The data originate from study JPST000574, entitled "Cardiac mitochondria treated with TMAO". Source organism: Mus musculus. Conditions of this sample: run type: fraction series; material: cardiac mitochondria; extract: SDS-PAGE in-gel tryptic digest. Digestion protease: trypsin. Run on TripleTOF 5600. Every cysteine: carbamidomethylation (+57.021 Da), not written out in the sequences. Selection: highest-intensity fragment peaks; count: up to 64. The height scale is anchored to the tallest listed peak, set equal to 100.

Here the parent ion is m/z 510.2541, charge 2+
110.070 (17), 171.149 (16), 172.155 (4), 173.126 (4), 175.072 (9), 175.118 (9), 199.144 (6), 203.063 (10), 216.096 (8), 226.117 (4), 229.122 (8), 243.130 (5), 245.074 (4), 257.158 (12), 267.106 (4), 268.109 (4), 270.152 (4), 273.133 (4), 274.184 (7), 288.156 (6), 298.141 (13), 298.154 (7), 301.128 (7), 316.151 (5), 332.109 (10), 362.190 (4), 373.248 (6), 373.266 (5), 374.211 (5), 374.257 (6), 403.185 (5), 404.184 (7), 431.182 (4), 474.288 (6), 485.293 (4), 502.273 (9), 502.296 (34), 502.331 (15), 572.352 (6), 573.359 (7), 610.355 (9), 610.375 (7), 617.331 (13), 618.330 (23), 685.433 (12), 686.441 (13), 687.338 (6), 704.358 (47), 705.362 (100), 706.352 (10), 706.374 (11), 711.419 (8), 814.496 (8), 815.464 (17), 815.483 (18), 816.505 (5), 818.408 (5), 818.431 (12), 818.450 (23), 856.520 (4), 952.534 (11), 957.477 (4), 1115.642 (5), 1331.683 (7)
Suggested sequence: DSLSDEVVR, 0.99
Modified residues: none | Monoisotopic mass: 1018.4931 Da | Bonds covered: 6 of 8 | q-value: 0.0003 | Source protein: Hydroxysteroid dehydrogenase-like protein 2 (Hsdl2, Q2TPA8) | Residues: 391-399 | Neutral mass: 1018.494 Da
Peaks accounted for: a2+ 175.072, y1+ 175.118, b2+ 203.063, y2-NH3+ 257.158, y2+ 274.184, a3+ 288.156, b3-H2O+ 298.141, b3+ 316.151, internal-SDE 332.109, b4+ 403.185, y4+ 502.296, y5+ 617.331, y6-NH3+ 687.338, y6+ 704.358